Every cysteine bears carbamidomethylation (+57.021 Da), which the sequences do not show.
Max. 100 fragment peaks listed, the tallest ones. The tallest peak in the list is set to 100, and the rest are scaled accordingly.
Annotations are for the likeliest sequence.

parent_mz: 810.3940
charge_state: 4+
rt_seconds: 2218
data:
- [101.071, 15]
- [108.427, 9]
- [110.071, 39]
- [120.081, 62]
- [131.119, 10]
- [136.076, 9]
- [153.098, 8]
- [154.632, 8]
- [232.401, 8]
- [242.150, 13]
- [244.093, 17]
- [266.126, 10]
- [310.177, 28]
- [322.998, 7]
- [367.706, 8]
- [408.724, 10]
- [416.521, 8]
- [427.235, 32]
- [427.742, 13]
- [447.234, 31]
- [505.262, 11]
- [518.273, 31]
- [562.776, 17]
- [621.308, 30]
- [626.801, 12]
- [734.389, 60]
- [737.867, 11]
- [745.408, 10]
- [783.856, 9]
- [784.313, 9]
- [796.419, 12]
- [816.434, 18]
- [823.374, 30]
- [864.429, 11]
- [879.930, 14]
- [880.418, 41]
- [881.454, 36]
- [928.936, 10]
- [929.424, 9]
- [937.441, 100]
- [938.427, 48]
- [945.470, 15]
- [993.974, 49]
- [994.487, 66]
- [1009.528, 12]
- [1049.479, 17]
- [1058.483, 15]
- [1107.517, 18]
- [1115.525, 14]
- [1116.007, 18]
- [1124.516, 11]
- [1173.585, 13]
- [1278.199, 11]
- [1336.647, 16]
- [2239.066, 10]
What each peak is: y16(2+) 937.441, Imm-F 120.081, b6 734.389, y17(2+) 993.974, Imm-H 110.071, b7 881.454, y3 447.234, y4 518.273, y14(2+) 823.374, b5 621.308, y2 310.177, y7 816.434, b9-NH3 1107.517, int QD 244.093, y18-NH3(2+) 1049.479, b9(2+) 562.776, y11 1336.647, Imm-Q 101.071, y8 945.470, y19(2+) 1115.525, y15(2+) 879.930, b2 242.150, y10 1173.585, b8 1009.528, b10(2+) 626.801, b7-NH3 864.429, b8(2+) 505.262, int QH 266.126, y6 745.408, y16-NH3(2+) 928.936, y7(2+) 408.724, Imm-Y 136.076, b6(2+) 367.706
What it could be:
- LQQHNLFQDQIDIGDHYDIEANIAHYK, firm
Elemental formula: C144H212N40O46; Monoisotopic mass: 3237.5479 Da; Precursor error: -0.3 ppm; Bond coverage: 18 of 26; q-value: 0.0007; Source protein: Allergen Cr-PI (ANN_14360, A0ABQ8SW39); Taxon: Periplaneta americana

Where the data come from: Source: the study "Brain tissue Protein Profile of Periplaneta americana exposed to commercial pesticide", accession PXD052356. The sample was taken from Periplaneta americana. The sample: material: brain tissue; treatment: commercial pesticide (Laxman Rekha). For digestion, trypsin was used. Acquisition details: instrument Q Exactive, fragmentation HCD.